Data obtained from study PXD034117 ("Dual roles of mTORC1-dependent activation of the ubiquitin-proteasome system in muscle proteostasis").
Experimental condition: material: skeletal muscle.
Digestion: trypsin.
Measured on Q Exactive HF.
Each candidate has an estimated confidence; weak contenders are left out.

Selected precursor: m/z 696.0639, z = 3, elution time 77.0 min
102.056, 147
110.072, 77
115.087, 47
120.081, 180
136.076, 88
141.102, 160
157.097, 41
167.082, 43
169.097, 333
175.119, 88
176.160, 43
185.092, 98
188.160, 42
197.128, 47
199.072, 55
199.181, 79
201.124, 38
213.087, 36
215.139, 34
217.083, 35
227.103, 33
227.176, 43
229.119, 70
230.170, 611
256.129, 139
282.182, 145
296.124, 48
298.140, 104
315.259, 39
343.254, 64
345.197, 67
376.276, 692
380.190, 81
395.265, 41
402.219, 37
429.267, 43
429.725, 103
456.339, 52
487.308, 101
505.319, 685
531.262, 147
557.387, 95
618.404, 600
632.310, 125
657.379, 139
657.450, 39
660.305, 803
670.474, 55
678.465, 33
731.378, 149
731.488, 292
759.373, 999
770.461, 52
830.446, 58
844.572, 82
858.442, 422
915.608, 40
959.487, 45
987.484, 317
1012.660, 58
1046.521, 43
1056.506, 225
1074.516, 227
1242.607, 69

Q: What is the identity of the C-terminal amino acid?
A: Lysine, symbol K.

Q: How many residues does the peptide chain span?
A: Residues: 15.

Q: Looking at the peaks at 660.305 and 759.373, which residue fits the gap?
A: The gap comes to 99.068. The residue that fits is valine (V), residue mass 99.068.

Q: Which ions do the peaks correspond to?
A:
376.28 → y1 +K[TMT6plex]
505.32 → y2 +E
618.40 → y3 +L
731.49 → y4 +L
844.57 → y5 +L
915.61 → y6 +A
1012.66 → y7 +P
345.20 → b1 +[TMT6plex]-D
402.22 → b2 +G
531.26 → b3 +E
660.31 → b4 +E
759.37 → b5 +V
858.44 → b6 +V
987.48 → b7 +E
1074.52 → b8 +S
1242.61 → b10 +PA
487.31 → y2-H2O
1056.51 → b8-H2O
632.31 → a4
731.38 → a5
830.45 → a6
959.49 → a7
1046.52 → a8
141.10 → int PA-CO
157.10 → int SP-CO
167.08 → int SP-H2O
169.10 → int PA
185.09 → int SP
199.07 → int ES-H2O
199.18 → int LL-CO
201.12 → int EV-CO
217.08 → int ES
227.18 → int LL
229.12 → int EV
256.13 → int SPA
282.18 → int PAL
395.27 → int PALL
102.06 → imm E
230.17 → intact tag

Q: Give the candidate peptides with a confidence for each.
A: [TMT6plex]-DGEEVVESPALLLEK[TMT6plex], probability 0.99

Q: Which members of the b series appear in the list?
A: b1, b2, b3, b4, b5, b6, b7, b8 and b10.

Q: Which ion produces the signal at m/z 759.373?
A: The peak at m/z 759.373 belongs to b5, i.e. the first 5 residues (DGEEV), charge 1+.

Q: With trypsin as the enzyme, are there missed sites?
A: No missed sites.

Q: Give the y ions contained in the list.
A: y1, y2, y3, y4, y5, y6 and y7.